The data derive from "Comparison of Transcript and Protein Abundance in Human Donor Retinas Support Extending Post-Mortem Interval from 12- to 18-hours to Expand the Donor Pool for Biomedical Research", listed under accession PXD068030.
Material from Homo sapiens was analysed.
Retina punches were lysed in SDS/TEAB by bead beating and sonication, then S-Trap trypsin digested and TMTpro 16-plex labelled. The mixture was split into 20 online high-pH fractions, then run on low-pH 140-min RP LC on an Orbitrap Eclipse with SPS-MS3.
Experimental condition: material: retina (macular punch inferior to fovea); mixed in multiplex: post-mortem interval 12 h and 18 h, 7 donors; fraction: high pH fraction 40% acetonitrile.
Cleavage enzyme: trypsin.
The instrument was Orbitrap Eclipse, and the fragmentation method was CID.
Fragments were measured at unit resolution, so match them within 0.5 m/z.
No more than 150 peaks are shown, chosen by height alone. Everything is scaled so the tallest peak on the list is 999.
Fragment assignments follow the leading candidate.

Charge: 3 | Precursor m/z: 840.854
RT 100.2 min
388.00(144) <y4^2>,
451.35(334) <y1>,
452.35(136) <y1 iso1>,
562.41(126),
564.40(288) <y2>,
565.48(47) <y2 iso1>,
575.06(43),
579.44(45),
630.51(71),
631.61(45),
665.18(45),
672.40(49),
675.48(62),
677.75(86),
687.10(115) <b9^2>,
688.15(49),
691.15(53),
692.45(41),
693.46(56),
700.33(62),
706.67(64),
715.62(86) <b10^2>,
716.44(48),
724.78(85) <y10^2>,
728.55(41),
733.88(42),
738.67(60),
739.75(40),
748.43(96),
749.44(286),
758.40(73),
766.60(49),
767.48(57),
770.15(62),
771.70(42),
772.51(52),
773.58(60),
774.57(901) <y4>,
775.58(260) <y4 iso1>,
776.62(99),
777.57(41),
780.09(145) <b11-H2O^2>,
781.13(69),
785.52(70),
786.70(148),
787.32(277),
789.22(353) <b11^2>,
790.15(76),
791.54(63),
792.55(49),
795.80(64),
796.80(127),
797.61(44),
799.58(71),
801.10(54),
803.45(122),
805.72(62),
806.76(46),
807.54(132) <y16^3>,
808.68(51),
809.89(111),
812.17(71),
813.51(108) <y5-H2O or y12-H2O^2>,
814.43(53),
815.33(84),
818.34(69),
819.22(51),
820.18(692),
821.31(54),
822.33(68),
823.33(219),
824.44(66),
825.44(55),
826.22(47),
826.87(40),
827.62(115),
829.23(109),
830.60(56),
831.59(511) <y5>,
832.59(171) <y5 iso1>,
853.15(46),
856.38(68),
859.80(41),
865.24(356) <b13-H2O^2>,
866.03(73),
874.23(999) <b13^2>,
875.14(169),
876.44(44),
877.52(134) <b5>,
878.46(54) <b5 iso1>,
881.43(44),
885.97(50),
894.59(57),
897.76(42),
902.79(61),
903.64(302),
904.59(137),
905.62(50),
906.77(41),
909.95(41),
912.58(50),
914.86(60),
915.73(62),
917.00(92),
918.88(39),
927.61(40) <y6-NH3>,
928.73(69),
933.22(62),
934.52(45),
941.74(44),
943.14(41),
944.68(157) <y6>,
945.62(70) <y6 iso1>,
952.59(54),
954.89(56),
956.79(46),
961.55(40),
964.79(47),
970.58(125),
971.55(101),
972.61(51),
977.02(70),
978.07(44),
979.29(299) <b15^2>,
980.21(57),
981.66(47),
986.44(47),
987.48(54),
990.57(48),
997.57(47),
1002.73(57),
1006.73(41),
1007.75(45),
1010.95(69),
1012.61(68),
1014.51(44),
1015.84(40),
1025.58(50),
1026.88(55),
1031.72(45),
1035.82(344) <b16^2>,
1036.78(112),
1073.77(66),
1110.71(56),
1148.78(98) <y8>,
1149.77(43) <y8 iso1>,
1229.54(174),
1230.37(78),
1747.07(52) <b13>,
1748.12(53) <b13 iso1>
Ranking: {"TTIEK[TMTpro]PVWLGFLGPIIK[TMTpro]": 0.99}
Mods: a TMTpro tag on K5 and a TMTpro tag on K17; Chemical formula: C110[13C]14H200N22[15N]4O28; Matched intensity: 42%; Backbone bonds with an ion: 10 of 16; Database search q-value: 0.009; Observed mass: 2519.540 Da